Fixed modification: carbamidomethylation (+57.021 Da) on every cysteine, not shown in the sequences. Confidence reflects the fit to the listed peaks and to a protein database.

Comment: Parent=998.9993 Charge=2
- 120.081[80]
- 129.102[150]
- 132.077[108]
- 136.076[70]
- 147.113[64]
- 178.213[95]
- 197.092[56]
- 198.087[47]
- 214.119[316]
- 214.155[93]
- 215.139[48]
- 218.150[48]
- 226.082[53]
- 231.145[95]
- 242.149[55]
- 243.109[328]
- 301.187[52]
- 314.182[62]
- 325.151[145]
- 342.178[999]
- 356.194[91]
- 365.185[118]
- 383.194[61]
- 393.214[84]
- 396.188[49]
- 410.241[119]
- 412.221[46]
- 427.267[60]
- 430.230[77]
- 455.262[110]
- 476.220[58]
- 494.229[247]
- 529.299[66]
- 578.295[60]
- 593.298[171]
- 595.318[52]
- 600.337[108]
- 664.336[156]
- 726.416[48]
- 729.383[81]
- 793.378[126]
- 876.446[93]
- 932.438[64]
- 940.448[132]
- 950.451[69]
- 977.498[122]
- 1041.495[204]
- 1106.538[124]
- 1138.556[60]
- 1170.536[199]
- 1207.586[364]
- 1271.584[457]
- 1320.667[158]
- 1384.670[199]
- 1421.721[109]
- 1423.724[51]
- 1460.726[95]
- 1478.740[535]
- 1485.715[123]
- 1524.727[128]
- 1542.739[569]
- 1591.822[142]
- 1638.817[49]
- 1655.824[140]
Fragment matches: 147.11: y1+; 218.15: y2+; 365.19: y3+; 494.23: y4+; 593.30: y5+; 664.34: y6+; 793.38: y7+; 940.45: y8+; 1041.50: y9+; 1170.54: y10+; 1271.58: y11+; 1384.67: y12+; 1485.72: y13+; 1542.74: y14+; 1655.82: y15+; 214.12: b2+; 342.18: b3+; 455.26: b4+; 726.42: b7+; 129.10: y1-H2O+; 301.19: y3-CH4SO+; 430.23: y4-CH4SO+; 476.22: y4-H2O+; 529.30: y5-CH4SO+; 600.34: y6-CH4SO+; 729.38: y7-CH4SO+; 876.45: y8-CH4SO+; 977.50: y9-CH4SO+; 1106.54: y10-CH4SO+; 1207.59: y11-CH4SO+; 1320.67: y12-CH4SO+; 1421.72: y13-CH4SO+; 1478.74: y14-CH4SO+; 1524.73: y14-H2O+; 1591.82: y15-CH4SO+; 197.09: b2-NH3+; 325.15: b3-NH3+; 595.32: b6-H2O+; 314.18: a3+; 427.27: a4+; 214.16: internal QI-CO; 215.14: internal TL; 242.15: internal QI; 243.11: internal NQ; 356.19: internal NQI; 120.08: imm(F)
Interpretation: VNQIGTLTETFEAVEM[Oxidation]AK (confidence 99%)
Molecular formula: C86H141N21O31S
Error: +0.9 ppm
Cleavages seen: 16 of 17
Order not shown by the fragments: V1-N2

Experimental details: Sample organism: Borreliella burgdorferi. The sample: run type: fraction series; strain: B31-5A4; extract: total proteome, high pH reversed-phase fractionation; fraction: fraction 4.